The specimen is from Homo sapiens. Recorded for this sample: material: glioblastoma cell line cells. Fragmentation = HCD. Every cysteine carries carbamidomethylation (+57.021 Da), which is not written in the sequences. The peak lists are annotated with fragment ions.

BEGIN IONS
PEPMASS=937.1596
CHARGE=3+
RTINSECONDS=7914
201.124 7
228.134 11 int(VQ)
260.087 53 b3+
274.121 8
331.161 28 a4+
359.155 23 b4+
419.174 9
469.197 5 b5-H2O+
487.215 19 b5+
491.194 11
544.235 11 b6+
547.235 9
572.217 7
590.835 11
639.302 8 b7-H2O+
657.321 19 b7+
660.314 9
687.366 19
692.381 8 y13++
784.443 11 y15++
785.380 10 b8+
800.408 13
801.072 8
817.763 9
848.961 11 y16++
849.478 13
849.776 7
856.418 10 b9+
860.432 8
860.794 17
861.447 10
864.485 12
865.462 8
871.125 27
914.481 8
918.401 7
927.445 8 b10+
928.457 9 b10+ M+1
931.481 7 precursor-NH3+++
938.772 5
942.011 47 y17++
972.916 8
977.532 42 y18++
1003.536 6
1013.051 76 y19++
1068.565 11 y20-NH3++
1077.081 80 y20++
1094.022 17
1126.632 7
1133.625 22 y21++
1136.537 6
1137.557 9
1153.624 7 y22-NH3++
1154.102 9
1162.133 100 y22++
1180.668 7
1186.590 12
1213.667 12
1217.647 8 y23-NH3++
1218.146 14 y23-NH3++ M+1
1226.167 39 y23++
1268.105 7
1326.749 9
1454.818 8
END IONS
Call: SGDVQGLQAAWEALQTSGRPITPGTLR
Assignment confidence: 90%
Modified residues: none
Molecular formula: C121H197N37O40
Intensity explained: 66%
Cleavages seen: 11 of 26
Precursor neutral mass: 2808.457 Da